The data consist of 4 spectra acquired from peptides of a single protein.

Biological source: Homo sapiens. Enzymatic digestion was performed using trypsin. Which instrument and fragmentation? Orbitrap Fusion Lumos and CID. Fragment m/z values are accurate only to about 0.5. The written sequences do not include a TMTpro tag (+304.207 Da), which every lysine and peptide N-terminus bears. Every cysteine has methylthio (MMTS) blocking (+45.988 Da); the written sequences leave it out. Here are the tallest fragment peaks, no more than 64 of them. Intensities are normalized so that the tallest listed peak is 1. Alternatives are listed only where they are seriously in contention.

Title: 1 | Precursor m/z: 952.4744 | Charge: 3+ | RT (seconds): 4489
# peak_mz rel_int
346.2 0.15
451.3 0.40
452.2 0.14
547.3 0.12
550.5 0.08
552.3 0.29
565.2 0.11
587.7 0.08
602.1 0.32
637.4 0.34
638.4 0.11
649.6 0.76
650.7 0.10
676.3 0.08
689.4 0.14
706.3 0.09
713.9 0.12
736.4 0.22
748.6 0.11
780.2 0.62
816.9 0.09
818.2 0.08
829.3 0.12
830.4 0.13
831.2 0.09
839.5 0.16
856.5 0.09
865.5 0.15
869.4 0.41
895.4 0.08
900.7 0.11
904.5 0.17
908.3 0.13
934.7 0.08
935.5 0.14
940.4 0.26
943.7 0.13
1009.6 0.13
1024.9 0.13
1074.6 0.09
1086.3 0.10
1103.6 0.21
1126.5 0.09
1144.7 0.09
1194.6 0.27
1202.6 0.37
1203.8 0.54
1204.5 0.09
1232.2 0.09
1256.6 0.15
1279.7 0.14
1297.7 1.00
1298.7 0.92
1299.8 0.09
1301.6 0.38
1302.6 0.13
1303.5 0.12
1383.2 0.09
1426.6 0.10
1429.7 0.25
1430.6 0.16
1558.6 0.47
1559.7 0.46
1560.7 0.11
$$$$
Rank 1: DGSCGVAYVVQEPGDYEVSVK
Confidence: 99%
Could also be: none close
What each peak is: 451.3 is y1, 452.2 is y1 M+1, 550.5 is y2, 637.4 is y3, 638.4 is y3 M+1, 649.6 is y9 2+, 713.9 is y10 2+, 736.4 is y4, 780.2 is b12 2+, 865.5 is y5, 869.4 is b6, 940.4 is b7, 1144.7 is b19-H2O 2+, 1202.6 is b9, 1279.7 is y9-H2O, 1297.7 is y9, 1298.7 is y9 M+1, 1301.6 is b10, 1302.6 is b10 M+1, 1426.6 is y10, 1429.7 is b11, 1430.6 is b11 M+1, 1558.6 is b12, 1559.7 is b12 M+1

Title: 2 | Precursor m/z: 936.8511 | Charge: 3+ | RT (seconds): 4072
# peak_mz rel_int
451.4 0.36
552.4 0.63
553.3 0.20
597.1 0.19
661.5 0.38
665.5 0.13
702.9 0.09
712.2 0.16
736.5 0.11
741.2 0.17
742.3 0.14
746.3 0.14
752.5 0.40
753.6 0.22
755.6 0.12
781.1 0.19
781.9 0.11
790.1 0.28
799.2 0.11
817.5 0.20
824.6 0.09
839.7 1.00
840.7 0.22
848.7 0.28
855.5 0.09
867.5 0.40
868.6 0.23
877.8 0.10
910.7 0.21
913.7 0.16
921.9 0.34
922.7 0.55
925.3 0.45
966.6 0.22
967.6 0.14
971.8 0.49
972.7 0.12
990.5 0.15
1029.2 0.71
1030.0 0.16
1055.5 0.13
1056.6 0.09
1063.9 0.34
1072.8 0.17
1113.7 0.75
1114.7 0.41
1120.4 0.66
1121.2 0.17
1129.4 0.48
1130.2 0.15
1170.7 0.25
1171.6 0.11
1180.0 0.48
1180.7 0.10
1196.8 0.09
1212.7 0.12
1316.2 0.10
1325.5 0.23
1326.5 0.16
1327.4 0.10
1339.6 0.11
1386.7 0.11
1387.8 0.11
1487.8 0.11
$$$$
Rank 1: LVSNHSLHETSSVFVDSLTK
Confidence: 99%
Could also be: none close
What each peak is: 451.4 is y1, 552.4 is y2, 553.3 is y2 M+1, 597.1 is b8 2+, 661.5 is b9 2+, 665.5 is y3, 702.9 is b10-H2O 2+, 712.2 is b10 2+, 752.5 is y4, 753.6 is y4 M+1, 755.6 is b11 2+, 790.1 is b12-H2O 2+, 799.2 is b12 2+, 839.7 is b13-H2O 2+, 848.7 is b13 2+, 855.5 is b5, 867.5 is y5, 868.6 is y5 M+1, 877.8 is y13 2+, 921.9 is b14 2+, 966.6 is y6, 967.6 is y6 M+1, 971.8 is b15 2+, 1029.2 is b16 2+, 1055.5 is b7, 1056.6 is b7 M+1, 1072.8 is b17 2+, 1113.7 is y7, 1114.7 is y7 M+1, 1129.4 is b18 2+, 1170.7 is b19-H2O 2+, 1180.0 is b19 2+, 1212.7 is y8, 1386.7 is y10, 1387.8 is y10 M+1, 1487.8 is y11

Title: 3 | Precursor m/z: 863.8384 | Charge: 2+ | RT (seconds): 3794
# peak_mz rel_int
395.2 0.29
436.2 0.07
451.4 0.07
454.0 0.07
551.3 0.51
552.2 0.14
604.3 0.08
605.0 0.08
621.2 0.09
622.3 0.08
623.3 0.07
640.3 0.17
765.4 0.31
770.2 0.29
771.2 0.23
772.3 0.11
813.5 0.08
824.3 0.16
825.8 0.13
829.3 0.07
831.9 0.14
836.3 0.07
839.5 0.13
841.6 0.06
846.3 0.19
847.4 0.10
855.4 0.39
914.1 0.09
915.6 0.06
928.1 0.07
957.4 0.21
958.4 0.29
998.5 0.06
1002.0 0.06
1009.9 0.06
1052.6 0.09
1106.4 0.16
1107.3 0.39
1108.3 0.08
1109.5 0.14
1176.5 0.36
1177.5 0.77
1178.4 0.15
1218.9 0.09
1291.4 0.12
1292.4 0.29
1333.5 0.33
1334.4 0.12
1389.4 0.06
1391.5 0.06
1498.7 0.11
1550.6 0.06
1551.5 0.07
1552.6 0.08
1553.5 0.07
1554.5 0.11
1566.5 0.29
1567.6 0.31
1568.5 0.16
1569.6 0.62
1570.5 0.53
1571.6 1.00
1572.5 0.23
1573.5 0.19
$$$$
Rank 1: MDCQECPEGYR
Confidence: 99%
Could also be: none close
What each peak is: 395.2 is y3, 436.2 is b1, 551.3 is b2, 552.2 is b2 M+1, 604.3 is y5-NH3, 621.2 is y5, 770.2 is y6, 957.4 is b5, 1106.4 is b6, 1176.5 is y9, 1291.4 is y10, 1389.4 is b9

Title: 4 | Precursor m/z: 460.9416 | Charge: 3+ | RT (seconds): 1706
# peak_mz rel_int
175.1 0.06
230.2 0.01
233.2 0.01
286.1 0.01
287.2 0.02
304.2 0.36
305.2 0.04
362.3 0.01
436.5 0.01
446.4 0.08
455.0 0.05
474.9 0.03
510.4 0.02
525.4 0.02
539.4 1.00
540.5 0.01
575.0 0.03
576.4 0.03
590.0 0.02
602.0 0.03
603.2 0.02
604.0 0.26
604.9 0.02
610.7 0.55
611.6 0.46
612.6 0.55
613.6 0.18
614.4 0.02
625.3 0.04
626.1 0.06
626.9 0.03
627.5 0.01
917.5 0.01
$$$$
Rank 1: GPKGEER
Confidence: 98%
Could also be: none close
What each peak is: 175.1 is y1, 304.2 is y2, 446.4 is b3 2+, 455.0 is precursor-H2O 3+, 474.9 is b4 2+, 539.4 is b5 2+, 604.0 is b6 2+

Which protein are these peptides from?
Filamin-A (FLNA, P21333).